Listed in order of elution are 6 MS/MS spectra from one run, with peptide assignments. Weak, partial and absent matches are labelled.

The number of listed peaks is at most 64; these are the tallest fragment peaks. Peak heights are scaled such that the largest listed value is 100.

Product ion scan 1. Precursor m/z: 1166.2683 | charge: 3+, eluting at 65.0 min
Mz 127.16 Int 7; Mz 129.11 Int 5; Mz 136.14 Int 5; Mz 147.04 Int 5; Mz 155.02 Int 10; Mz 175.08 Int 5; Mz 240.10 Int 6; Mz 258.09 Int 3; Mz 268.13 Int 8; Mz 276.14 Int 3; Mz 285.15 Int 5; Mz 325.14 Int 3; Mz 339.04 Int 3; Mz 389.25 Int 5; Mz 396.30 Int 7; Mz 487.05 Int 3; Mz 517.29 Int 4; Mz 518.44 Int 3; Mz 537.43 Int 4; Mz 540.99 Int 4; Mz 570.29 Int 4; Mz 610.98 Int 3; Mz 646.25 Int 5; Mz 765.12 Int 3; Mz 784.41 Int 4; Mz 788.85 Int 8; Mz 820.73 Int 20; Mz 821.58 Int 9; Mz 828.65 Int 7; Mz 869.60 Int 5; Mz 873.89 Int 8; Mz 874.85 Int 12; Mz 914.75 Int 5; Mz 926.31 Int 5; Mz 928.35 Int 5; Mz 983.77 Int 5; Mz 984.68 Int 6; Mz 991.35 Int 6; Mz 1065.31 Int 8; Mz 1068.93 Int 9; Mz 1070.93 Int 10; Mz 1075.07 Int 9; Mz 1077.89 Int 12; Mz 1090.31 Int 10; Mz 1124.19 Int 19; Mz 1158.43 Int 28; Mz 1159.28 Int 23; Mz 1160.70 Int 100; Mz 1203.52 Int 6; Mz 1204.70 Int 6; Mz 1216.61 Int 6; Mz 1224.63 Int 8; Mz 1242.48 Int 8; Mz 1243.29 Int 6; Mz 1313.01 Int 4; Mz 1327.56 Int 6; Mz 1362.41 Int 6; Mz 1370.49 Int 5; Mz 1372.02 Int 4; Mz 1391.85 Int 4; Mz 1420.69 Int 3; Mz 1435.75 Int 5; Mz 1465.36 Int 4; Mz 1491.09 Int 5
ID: GPIQSSGPTIQDYLNRPRPTWEEVKEQLEK via the M+1 peak, 35%; alternatively GPIQSSGPTIQDYLN[+0.9840]RPRPTWEEVKEQLEK, 25%; alternatively GPIQSSGPTIQ[+0.9840]DYLNRPRPTWEEVKEQLEK, 10%; alternatively GPIQSSGPTIQDYLNRPR[+0.9840]PTWEEVKEQLEK, 5%
Explained peaks (first sequence):
Mz 127.16 Int 7 a2; Mz 129.11 Int 5 y1-H2O; Mz 136.14 Int 5 immonium Y; Mz 147.04 Int 5 y1; Mz 155.02 Int 10 b2; Mz 175.08 Int 5 ?; Mz 240.10 Int 6 a3; Mz 258.09 Int 3 y2-H2O; Mz 268.13 Int 8 b3; Mz 276.14 Int 3 y2; Mz 285.15 Int 5 ?; Mz 325.14 Int 3 ?; Mz 339.04 Int 3 ?; Mz 389.25 Int 5 y3; Mz 396.30 Int 7 b4; Mz 487.05 Int 3 ?; Mz 517.29 Int 4 y4; Mz 518.44 Int 3 ?; Mz 537.43 Int 4 ?; Mz 540.99 Int 4 ?; Mz 570.29 Int 4 b6; Mz 610.98 Int 3 ?; Mz 646.25 Int 5 y5; Mz 765.12 Int 3 ?; Mz 784.41 Int 4 ?; Mz 788.85 Int 8 ?; Mz 820.73 Int 20 ?; Mz 821.58 Int 9 ?; Mz 828.65 Int 7 ?; Mz 869.60 Int 5 ?; Mz 873.89 Int 8 ?; Mz 874.85 Int 12 ?; Mz 914.75 Int 5 ?; Mz 926.31 Int 5 ?; Mz 928.35 Int 5 ?; Mz 983.77 Int 5 ?; Mz 984.68 Int 6 ?; Mz 991.35 Int 6 ?; Mz 1065.31 Int 8 ?; Mz 1068.93 Int 9 ?; Mz 1070.93 Int 10 y27-H2O^3+; Mz 1075.07 Int 9 ?; Mz 1077.89 Int 12 ?; Mz 1090.31 Int 10 b20^2+; Mz 1124.19 Int 19 ?; Mz 1158.43 Int 28 y18^2+; Mz 1159.28 Int 23 ?; Mz 1160.70 Int 100 ?; Mz 1203.52 Int 6 ?; Mz 1204.70 Int 6 ?; Mz 1216.61 Int 6 ?; Mz 1224.63 Int 8 ?; Mz 1242.48 Int 8 ?; Mz 1243.29 Int 6 ?; Mz 1313.01 Int 4 ?; Mz 1327.56 Int 6 ?; Mz 1362.41 Int 6 ?; Mz 1370.49 Int 5 ?; Mz 1372.02 Int 4 ?; Mz 1391.85 Int 4 ?; Mz 1420.69 Int 3 ?; Mz 1435.75 Int 5 ?; Mz 1465.36 Int 4 ?; Mz 1491.09 Int 5 ?

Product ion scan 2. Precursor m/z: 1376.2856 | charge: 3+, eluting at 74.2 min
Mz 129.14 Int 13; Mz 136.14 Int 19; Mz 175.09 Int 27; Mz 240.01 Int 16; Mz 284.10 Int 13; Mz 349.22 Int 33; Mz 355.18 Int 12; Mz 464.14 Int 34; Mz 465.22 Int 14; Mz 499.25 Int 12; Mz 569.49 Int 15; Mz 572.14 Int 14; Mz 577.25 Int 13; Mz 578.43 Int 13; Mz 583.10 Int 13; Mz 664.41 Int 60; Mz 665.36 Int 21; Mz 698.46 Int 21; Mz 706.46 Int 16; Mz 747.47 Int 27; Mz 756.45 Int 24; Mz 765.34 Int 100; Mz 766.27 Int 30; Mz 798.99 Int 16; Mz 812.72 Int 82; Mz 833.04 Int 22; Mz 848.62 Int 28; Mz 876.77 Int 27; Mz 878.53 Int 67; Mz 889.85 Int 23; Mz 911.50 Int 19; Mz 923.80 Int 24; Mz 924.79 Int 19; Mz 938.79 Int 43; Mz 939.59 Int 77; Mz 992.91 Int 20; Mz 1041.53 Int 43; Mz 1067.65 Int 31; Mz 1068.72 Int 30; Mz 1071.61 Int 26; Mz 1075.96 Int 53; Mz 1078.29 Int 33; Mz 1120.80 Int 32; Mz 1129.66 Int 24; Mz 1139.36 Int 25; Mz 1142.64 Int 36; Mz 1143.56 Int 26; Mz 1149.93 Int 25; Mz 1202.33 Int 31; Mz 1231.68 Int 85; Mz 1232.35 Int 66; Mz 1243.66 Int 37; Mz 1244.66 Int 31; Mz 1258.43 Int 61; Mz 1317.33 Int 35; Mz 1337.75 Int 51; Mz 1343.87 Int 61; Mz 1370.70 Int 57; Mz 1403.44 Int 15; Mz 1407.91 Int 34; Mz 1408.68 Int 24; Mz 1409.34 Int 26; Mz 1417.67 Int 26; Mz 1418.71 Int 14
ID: STS[+79.9663]PETKHSEFLSIAGTTTSDYSTTSSTTYLTSLDSSR, 45%; alternatively STSPETKHSEFLS[+79.9663]IAGTTTSDYSTTSSTTYLTSLDSSR, 25%; alternatively STSPETKHS[+79.9663]EFLSIAGTTTSDYSTTSSTTYLTSLDSSR, 10%; alternatively ST[+79.9663]SPETKHSEFLSIAGTTTSDYSTTSSTTYLTSLDSSR, 5%
Explained peaks (first sequence):
Mz 129.14 Int 13 ?; Mz 136.14 Int 19 immonium Y; Mz 175.09 Int 27 y1; Mz 240.01 Int 16 ?; Mz 284.10 Int 13 ?; Mz 349.22 Int 33 y3; Mz 355.18 Int 12 b4-H3PO4; Mz 464.14 Int 34 y4; Mz 465.22 Int 14 y4 13C; Mz 499.25 Int 12 ?; Mz 569.49 Int 15 ?; Mz 572.14 Int 14 ?; Mz 577.25 Int 13 y5; Mz 578.43 Int 13 ?; Mz 583.10 Int 13 b10^2+; Mz 664.41 Int 60 y6; Mz 665.36 Int 21 y6 13C; Mz 698.46 Int 21 ?; Mz 706.46 Int 16 ?; Mz 747.47 Int 27 ?; Mz 756.45 Int 24 b13^2+; Mz 765.34 Int 100 y7; Mz 766.27 Int 30 y7 13C; Mz 798.99 Int 16 ?; Mz 812.72 Int 82 ?; Mz 833.04 Int 22 ?; Mz 848.62 Int 28 b15^2+; Mz 876.77 Int 27 ?; Mz 878.53 Int 67 y8; Mz 889.85 Int 23 ?; Mz 911.50 Int 19 ?; Mz 923.80 Int 24 ?; Mz 924.79 Int 19 ?; Mz 938.79 Int 43 ?; Mz 939.59 Int 77 ?; Mz 992.91 Int 20 y18^2+; Mz 1041.53 Int 43 y9; Mz 1067.65 Int 31 ?; Mz 1068.72 Int 30 ?; Mz 1071.61 Int 26 ?; Mz 1075.96 Int 53 ?; Mz 1078.29 Int 33 ?; Mz 1120.80 Int 32 ?; Mz 1129.66 Int 24 b21^2+; Mz 1139.36 Int 25 ?; Mz 1142.64 Int 36 y10; Mz 1143.56 Int 26 y10 13C; Mz 1149.93 Int 25 ?; Mz 1202.33 Int 31 ?; Mz 1231.68 Int 85 ?; Mz 1232.35 Int 66 ?; Mz 1243.66 Int 37 y11; Mz 1244.66 Int 31 y11 13C; Mz 1258.43 Int 61 ?; Mz 1317.33 Int 35 ?; Mz 1337.75 Int 51 ?; Mz 1343.87 Int 61 parent-H3PO4^3+; Mz 1370.70 Int 57 parent-H2O^3+; Mz 1403.44 Int 15 ?; Mz 1407.91 Int 34 ?; Mz 1408.68 Int 24 ?; Mz 1409.34 Int 26 ?; Mz 1417.67 Int 26 y13; Mz 1418.71 Int 14 y13 13C

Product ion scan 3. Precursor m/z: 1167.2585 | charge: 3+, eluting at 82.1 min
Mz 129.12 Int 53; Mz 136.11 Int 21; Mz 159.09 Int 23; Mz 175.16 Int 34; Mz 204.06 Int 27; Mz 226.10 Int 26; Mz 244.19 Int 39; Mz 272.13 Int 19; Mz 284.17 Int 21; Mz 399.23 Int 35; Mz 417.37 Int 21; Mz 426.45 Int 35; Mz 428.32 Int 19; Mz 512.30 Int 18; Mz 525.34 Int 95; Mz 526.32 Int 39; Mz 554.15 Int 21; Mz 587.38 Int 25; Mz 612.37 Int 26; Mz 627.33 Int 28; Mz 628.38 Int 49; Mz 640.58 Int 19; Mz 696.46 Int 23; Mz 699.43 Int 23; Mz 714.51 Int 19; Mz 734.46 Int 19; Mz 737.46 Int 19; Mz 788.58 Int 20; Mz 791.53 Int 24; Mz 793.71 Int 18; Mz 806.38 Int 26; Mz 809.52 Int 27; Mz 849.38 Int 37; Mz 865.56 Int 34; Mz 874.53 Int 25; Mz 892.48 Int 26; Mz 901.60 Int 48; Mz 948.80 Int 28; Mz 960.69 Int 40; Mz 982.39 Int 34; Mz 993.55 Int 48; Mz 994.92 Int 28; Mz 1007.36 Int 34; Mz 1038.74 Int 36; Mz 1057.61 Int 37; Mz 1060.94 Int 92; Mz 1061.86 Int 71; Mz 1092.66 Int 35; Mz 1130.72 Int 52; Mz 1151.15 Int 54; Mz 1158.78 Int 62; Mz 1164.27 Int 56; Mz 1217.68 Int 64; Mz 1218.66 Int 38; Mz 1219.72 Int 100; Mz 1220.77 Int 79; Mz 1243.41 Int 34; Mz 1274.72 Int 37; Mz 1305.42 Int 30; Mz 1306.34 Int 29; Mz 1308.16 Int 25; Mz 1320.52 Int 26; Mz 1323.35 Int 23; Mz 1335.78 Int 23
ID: KDPPQLSVQILPSVDIDSVSYSSTDGASSPPSPK via the M+1 peak, 90%
Explained peaks:
Mz 129.12 Int 53 y1-H2O; Mz 136.11 Int 21 immonium Y; Mz 159.09 Int 23 ?; Mz 175.16 Int 34 ?; Mz 204.06 Int 27 ?; Mz 226.10 Int 26 b2-H2O or y2-H2O; Mz 244.19 Int 39 y2 or b2; Mz 272.13 Int 19 ?; Mz 284.17 Int 21 ?; Mz 399.23 Int 35 ?; Mz 417.37 Int 21 ?; Mz 426.45 Int 35 ?; Mz 428.32 Int 19 y4; Mz 512.30 Int 18 ?; Mz 525.34 Int 95 y5; Mz 526.32 Int 39 y5 13C; Mz 554.15 Int 21 b10^2+; Mz 587.38 Int 25 ?; Mz 612.37 Int 26 y6; Mz 627.33 Int 28 ?; Mz 628.38 Int 49 ?; Mz 640.58 Int 19 ?; Mz 696.46 Int 23 ?; Mz 699.43 Int 23 y7; Mz 714.51 Int 19 ?; Mz 734.46 Int 19 y15^2+; Mz 737.46 Int 19 ?; Mz 788.58 Int 20 ?; Mz 791.53 Int 24 ?; Mz 793.71 Int 18 ?; Mz 806.38 Int 26 ?; Mz 809.52 Int 27 b15^2+ or y9-H2O; Mz 849.38 Int 37 ?; Mz 865.56 Int 34 b8; Mz 874.53 Int 25 ?; Mz 892.48 Int 26 ?; Mz 901.60 Int 48 ?; Mz 948.80 Int 28 ?; Mz 960.69 Int 40 ?; Mz 982.39 Int 34 ?; Mz 993.55 Int 48 b9; Mz 994.92 Int 28 ?; Mz 1007.36 Int 34 ?; Mz 1038.74 Int 36 ?; Mz 1057.61 Int 37 ?; Mz 1060.94 Int 92 ?; Mz 1061.86 Int 71 ?; Mz 1092.66 Int 35 ?; Mz 1130.72 Int 52 y12; Mz 1151.15 Int 54 ?; Mz 1158.78 Int 62 ?; Mz 1164.27 Int 56 ?; Mz 1217.68 Int 64 y13; Mz 1218.66 Int 38 y13 13C; Mz 1219.72 Int 100 b11; Mz 1220.77 Int 79 b11 13C; Mz 1243.41 Int 34 ?; Mz 1274.72 Int 37 ?; Mz 1305.42 Int 30 ?; Mz 1306.34 Int 29 ?; Mz 1308.16 Int 25 ?; Mz 1320.52 Int 26 ?; Mz 1323.35 Int 23 ?; Mz 1335.78 Int 23 ?

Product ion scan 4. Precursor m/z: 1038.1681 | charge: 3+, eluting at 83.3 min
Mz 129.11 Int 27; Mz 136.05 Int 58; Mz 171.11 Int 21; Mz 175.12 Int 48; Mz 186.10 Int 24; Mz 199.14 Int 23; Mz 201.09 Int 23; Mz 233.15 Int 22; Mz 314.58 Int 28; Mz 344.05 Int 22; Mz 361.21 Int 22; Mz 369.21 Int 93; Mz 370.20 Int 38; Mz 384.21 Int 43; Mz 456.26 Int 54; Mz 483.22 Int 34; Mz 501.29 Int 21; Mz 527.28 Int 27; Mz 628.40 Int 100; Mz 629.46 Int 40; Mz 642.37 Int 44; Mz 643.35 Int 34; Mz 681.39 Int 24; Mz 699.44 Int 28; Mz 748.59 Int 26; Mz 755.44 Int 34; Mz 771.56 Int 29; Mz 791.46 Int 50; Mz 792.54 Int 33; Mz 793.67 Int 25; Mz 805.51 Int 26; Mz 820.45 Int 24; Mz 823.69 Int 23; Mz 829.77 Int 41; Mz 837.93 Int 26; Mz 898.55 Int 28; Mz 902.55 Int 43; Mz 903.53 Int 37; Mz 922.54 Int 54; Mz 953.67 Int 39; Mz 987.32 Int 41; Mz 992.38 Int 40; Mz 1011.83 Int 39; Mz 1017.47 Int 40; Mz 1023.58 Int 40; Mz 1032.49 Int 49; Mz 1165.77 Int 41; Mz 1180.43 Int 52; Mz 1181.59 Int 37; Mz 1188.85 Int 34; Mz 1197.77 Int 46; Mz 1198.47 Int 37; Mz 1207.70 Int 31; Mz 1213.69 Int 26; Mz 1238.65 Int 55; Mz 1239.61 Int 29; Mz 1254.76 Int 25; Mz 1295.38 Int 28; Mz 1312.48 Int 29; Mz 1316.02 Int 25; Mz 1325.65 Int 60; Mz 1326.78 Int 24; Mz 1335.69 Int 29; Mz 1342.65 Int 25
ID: VVANVSEPETQYSVLNSN[+0.9840]DYFIDASPPR, 65%; alternatively VVANVSEPETQYSVLNSNDYFIDASPPR via the M+1 peak, 20%; alternatively VVANVSEPETQYSVLN[+0.9840]SNDYFIDASPPR, 10%
Explained peaks (first sequence):
Mz 129.11 Int 27 ?; Mz 136.05 Int 58 immonium Y; Mz 171.11 Int 21 a2; Mz 175.12 Int 48 y1; Mz 186.10 Int 24 ?; Mz 199.14 Int 23 b2; Mz 201.09 Int 23 ?; Mz 233.15 Int 22 ?; Mz 314.58 Int 28 ?; Mz 344.05 Int 22 ?; Mz 361.21 Int 22 ?; Mz 369.21 Int 93 y3; Mz 370.20 Int 38 ?; Mz 384.21 Int 43 b4; Mz 456.26 Int 54 y4; Mz 483.22 Int 34 b5; Mz 501.29 Int 21 ?; Mz 527.28 Int 27 y5; Mz 628.40 Int 100 ?; Mz 629.46 Int 40 ?; Mz 642.37 Int 44 y6; Mz 643.35 Int 34 ?; Mz 681.39 Int 24 b7-H2O; Mz 699.44 Int 28 b7; Mz 748.59 Int 26 ?; Mz 755.44 Int 34 y7; Mz 771.56 Int 29 ?; Mz 791.46 Int 50 ?; Mz 792.54 Int 33 ?; Mz 793.67 Int 25 ?; Mz 805.51 Int 26 y14^2+; Mz 820.45 Int 24 ?; Mz 823.69 Int 23 ?; Mz 829.77 Int 41 ?; Mz 837.93 Int 26 ?; Mz 898.55 Int 28 y16^2+; Mz 902.55 Int 43 y8; Mz 903.53 Int 37 ?; Mz 922.54 Int 54 ?; Mz 953.67 Int 39 ?; Mz 987.32 Int 41 ?; Mz 992.38 Int 40 ?; Mz 1011.83 Int 39 ?; Mz 1017.47 Int 40 ?; Mz 1023.58 Int 40 ?; Mz 1032.49 Int 49 parent-H2O^3+; Mz 1165.77 Int 41 ?; Mz 1180.43 Int 52 y10; Mz 1181.59 Int 37 y10 13C; Mz 1188.85 Int 34 ?; Mz 1197.77 Int 46 ?; Mz 1198.47 Int 37 ?; Mz 1207.70 Int 31 y21^2+; Mz 1213.69 Int 26 ?; Mz 1238.65 Int 55 ?; Mz 1239.61 Int 29 ?; Mz 1254.76 Int 25 ?; Mz 1295.38 Int 28 ?; Mz 1312.48 Int 29 ?; Mz 1316.02 Int 25 y23^2+; Mz 1325.65 Int 60 ?; Mz 1326.78 Int 24 ?; Mz 1335.69 Int 29 ?; Mz 1342.65 Int 25 ?

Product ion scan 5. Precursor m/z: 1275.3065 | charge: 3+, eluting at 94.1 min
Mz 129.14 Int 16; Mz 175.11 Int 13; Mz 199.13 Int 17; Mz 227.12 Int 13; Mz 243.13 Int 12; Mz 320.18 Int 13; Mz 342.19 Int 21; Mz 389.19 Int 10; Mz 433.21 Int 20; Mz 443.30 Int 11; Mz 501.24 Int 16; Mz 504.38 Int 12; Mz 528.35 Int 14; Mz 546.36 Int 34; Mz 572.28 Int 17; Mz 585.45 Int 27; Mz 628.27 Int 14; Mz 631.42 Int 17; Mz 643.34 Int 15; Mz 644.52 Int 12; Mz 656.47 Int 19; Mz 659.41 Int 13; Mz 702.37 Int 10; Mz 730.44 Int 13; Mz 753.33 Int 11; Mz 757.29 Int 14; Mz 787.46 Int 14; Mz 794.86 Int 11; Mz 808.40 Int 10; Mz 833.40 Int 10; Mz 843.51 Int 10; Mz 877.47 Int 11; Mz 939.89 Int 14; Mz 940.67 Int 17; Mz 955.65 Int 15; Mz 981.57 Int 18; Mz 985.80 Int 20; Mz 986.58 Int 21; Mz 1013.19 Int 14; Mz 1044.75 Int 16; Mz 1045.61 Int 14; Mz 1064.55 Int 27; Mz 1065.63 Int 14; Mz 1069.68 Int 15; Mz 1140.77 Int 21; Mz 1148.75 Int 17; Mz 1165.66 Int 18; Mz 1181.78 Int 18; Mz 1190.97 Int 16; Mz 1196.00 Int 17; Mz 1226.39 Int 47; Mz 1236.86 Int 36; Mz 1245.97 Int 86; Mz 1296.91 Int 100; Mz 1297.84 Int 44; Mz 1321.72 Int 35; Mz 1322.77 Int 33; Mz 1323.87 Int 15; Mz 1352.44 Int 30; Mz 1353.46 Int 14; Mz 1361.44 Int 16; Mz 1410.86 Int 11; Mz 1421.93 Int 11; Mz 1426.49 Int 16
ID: LIDFGIANQMQPDTTSIVKDSQVGTVNYMAPEAIR via the M+1 peak, 40%; alternatively LIDFGIANQMQPDTTSIVKDSQVGTVN[+0.9840]YMAPEAIR, 25%; alternatively LIDFGIANQMQPDTTSIVKDSQ[+0.9840]VGTVNYMAPEAIR, 10%
Explained peaks (first sequence):
Mz 129.14 Int 16 ?; Mz 175.11 Int 13 y1; Mz 199.13 Int 17 ?; Mz 227.12 Int 13 b2; Mz 243.13 Int 12 ?; Mz 320.18 Int 13 ?; Mz 342.19 Int 21 b3; Mz 389.19 Int 10 ?; Mz 433.21 Int 20 ?; Mz 443.30 Int 11 ?; Mz 501.24 Int 16 ?; Mz 504.38 Int 12 ?; Mz 528.35 Int 14 b5-H2O; Mz 546.36 Int 34 b5; Mz 572.28 Int 17 ?; Mz 585.45 Int 27 y5; Mz 628.27 Int 14 ?; Mz 631.42 Int 17 a6; Mz 643.34 Int 15 ?; Mz 644.52 Int 12 ?; Mz 656.47 Int 19 y6; Mz 659.41 Int 13 b6; Mz 702.37 Int 10 ?; Mz 730.44 Int 13 b7; Mz 753.33 Int 11 ?; Mz 757.29 Int 14 ?; Mz 787.46 Int 14 y7; Mz 794.86 Int 11 ?; Mz 808.40 Int 10 ?; Mz 833.40 Int 10 ?; Mz 843.51 Int 10 ?; Mz 877.47 Int 11 ?; Mz 939.89 Int 14 y17^2+; Mz 940.67 Int 17 ?; Mz 955.65 Int 15 ?; Mz 981.57 Int 18 ?; Mz 985.80 Int 20 ?; Mz 986.58 Int 21 ?; Mz 1013.19 Int 14 ?; Mz 1044.75 Int 16 ?; Mz 1045.61 Int 14 ?; Mz 1064.55 Int 27 y9; Mz 1065.63 Int 14 y9 13C; Mz 1069.68 Int 15 ?; Mz 1140.77 Int 21 ?; Mz 1148.75 Int 17 ?; Mz 1165.66 Int 18 ?; Mz 1181.78 Int 18 y22-H2O^2+; Mz 1190.97 Int 16 y22^2+; Mz 1196.00 Int 17 ?; Mz 1226.39 Int 47 ?; Mz 1236.86 Int 36 ?; Mz 1245.97 Int 86 ?; Mz 1296.91 Int 100 y24^2+; Mz 1297.84 Int 44 ?; Mz 1321.72 Int 35 y12; Mz 1322.77 Int 33 y12 13C; Mz 1323.87 Int 15 ?; Mz 1352.44 Int 30 ?; Mz 1353.46 Int 14 ?; Mz 1361.44 Int 16 ?; Mz 1410.86 Int 11 ?; Mz 1421.93 Int 11 ?; Mz 1426.49 Int 16 y26^2+

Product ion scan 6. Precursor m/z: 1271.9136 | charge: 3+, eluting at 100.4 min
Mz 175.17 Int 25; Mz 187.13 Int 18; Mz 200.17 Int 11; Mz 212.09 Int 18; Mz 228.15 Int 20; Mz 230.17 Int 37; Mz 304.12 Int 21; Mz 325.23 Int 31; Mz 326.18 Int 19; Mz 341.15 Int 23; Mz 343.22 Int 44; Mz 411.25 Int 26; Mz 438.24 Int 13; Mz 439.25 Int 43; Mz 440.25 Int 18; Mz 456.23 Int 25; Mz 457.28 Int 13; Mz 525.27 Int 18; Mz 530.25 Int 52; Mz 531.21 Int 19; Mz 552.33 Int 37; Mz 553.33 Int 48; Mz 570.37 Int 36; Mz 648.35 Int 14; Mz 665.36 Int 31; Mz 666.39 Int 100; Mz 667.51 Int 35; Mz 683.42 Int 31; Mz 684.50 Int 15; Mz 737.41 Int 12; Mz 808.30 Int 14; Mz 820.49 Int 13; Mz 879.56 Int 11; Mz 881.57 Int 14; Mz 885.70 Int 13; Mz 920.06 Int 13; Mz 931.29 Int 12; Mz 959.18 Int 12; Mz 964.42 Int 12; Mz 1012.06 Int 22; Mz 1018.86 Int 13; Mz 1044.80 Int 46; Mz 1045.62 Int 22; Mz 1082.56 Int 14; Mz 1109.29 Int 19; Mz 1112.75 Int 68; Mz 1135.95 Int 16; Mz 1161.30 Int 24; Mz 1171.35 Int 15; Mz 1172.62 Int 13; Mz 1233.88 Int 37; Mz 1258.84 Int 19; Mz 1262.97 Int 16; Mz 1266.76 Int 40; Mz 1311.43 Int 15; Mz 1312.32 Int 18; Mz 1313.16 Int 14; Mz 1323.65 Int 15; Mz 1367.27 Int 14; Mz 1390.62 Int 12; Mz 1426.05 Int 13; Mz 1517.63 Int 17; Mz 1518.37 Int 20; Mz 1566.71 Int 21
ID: QTLINIPALNDSDSEVEDISEIESNRSFS[+79.9663]PEER, 75%; alternatively QTLINIPALNDSDSEVEDISEIESNRS[+79.9663]FSPEER, 10%
Explained peaks (first sequence):
Mz 175.17 Int 25 y1; Mz 187.13 Int 18 ?; Mz 200.17 Int 11 ?; Mz 212.09 Int 18 b2-H2O; Mz 228.15 Int 20 ?; Mz 230.17 Int 37 b2; Mz 304.12 Int 21 y2; Mz 325.23 Int 31 b3-H2O; Mz 326.18 Int 19 ?; Mz 341.15 Int 23 ?; Mz 343.22 Int 44 b3; Mz 411.25 Int 26 ?; Mz 438.24 Int 13 b4-H2O; Mz 439.25 Int 43 b4-NH3; Mz 440.25 Int 18 b4-NH3 13C; Mz 456.23 Int 25 b4; Mz 457.28 Int 13 ?; Mz 525.27 Int 18 ?; Mz 530.25 Int 52 y4; Mz 531.21 Int 19 y4 13C; Mz 552.33 Int 37 b5-H2O or y9-H3PO4^2+; Mz 553.33 Int 48 b5-NH3; Mz 570.37 Int 36 b5; Mz 648.35 Int 14 ?; Mz 665.36 Int 31 b6-H2O; Mz 666.39 Int 100 b6-NH3; Mz 667.51 Int 35 b6-NH3 13C; Mz 683.42 Int 31 b6; Mz 684.50 Int 15 b6 13C; Mz 737.41 Int 12 ?; Mz 808.30 Int 14 ?; Mz 820.49 Int 13 ?; Mz 879.56 Int 11 ?; Mz 881.57 Int 14 y15-H3PO4^2+; Mz 885.70 Int 13 ?; Mz 920.06 Int 13 ?; Mz 931.29 Int 12 y7; Mz 959.18 Int 12 ?; Mz 964.42 Int 12 ?; Mz 1012.06 Int 22 y26^3+ or y27-H3PO4^3+; Mz 1018.86 Int 13 ?; Mz 1044.80 Int 46 y27^3+; Mz 1045.62 Int 22 ?; Mz 1082.56 Int 14 ?; Mz 1109.29 Int 19 ?; Mz 1112.75 Int 68 ?; Mz 1135.95 Int 16 ?; Mz 1161.30 Int 24 y20-H3PO4^2+; Mz 1171.35 Int 15 ?; Mz 1172.62 Int 13 ?; Mz 1233.88 Int 37 ?; Mz 1258.84 Int 19 ?; Mz 1262.97 Int 16 ?; Mz 1266.76 Int 40 ?; Mz 1311.43 Int 15 y22^2+; Mz 1312.32 Int 18 ?; Mz 1313.16 Int 14 ?; Mz 1323.65 Int 15 ?; Mz 1367.27 Int 14 ?; Mz 1390.62 Int 12 ?; Mz 1426.05 Int 13 y24^2+; Mz 1517.63 Int 17 y26^2+; Mz 1518.37 Int 20 ?; Mz 1566.71 Int 21 ?

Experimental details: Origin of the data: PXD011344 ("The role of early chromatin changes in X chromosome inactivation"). Sample species: Mus musculus. Nuclear extracts, anti-FLAG M2 magnetic bead IP, on-bead trypsin/LysC digestion, C18 StageTip desalting; nano-LC on 50 cm C18 column, 100 min gradient, Orbitrap Fusion with HCD fragmentation and ion trap MS2; label-free quantification. Experimental condition: strain: TX1072 female embryonic stem cell line or derived clone; material: embryonic stem cell nuclear extract; extract: anti-FLAG immunoprecipitation, on-bead digest. Proteolysis: trypsin. Acquisition: HCD on Orbitrap Fusion. Fragment tolerance: 0.5 m/z.